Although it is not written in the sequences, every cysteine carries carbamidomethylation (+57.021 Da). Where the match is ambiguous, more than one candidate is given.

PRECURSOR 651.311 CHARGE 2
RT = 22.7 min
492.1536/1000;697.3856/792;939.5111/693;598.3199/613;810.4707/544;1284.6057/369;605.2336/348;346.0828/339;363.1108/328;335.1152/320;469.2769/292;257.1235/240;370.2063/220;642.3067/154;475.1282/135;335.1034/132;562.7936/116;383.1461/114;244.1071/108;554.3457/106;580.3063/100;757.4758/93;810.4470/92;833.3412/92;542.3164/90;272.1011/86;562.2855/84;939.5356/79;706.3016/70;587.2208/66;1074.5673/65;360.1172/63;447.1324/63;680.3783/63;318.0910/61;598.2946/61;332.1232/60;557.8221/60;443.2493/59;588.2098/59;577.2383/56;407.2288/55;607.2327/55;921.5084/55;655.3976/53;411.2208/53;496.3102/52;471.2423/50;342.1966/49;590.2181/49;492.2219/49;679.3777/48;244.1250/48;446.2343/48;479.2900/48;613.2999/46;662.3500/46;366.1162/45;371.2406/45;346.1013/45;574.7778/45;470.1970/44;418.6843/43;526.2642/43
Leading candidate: CW(ox)ELVEVLTH
P(correct): 90%
Competing matches: none
PTMs: oxidation on W2
Calculated mass: 1300.6122 Da
Cleavages seen: 7 of 9
Protein: Small ribosomal subunit protein uS17 (rpsQ, B2UMT0)
Protein positions: 81-90
Neutral mass: 1300.607 Da
Residues the ladder does not order: C1-W2, T9-H10
Ion assignments:
492.1536/1000 "b3";697.3856/792 "y6";939.5111/693 "y8";598.3199/613 "y5";810.4707/544 "y7";1284.6057/369 "none";605.2336/348 "b4";346.0828/339 "none";363.1108/328 "b2";335.1152/320 "a2";469.2769/292 "y4";257.1235/240 "y2";370.2063/220 "y3";642.3067/154 "prec-H2O(2+)";475.1282/135 "none";335.1034/132 "none";562.7936/116 "none";383.1461/114 "none";244.1071/108 "none";554.3457/106 "none";580.3063/100 "y5-H2O";757.4758/93 "none";810.4470/92 "none";833.3412/92 "b6";542.3164/90 "none";272.1011/86 "none";562.2855/84 "y9-H2O(2+)";939.5356/79 "none";706.3016/70 "none";587.2208/66 "b4-H2O";1074.5673/65 "none";360.1172/63 "none";447.1324/63 "none";680.3783/63 "none";318.0910/61 "none";598.2946/61 "none";332.1232/60 "int W(ox)E";557.8221/60 "none";443.2493/59 "int EVLT";588.2098/59 "none";577.2383/56 "a4";407.2288/55 "none";607.2327/55 "none";921.5084/55 "y8-H2O";655.3976/53 "none";411.2208/53 "none";496.3102/52 "none";471.2423/50 "int ELVE";342.1966/49 "none";590.2181/49 "none";492.2219/49 "none";679.3777/48 "y6-H2O";244.1250/48 "none";446.2343/48 "none";479.2900/48 "none";613.2999/46 "none";662.3500/46 "none";366.1162/45 "none";371.2406/45 "none";346.1013/45 "none";574.7778/45 "none";470.1970/44 "none";418.6843/43 "none";526.2642/43 "none"

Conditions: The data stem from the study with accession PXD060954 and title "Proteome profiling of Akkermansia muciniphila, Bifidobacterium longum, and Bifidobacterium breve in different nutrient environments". The sample was taken from Akkermansia muciniphila ATCC BAA-835. Experimental condition: strain: ATCC BAA-835; treatment: monoculture; medium: BHI base medium; material: cell pellet; time: 24 h. enzyme=trypsin. The mass spectrometer used for acquisition was timsTOF Pro.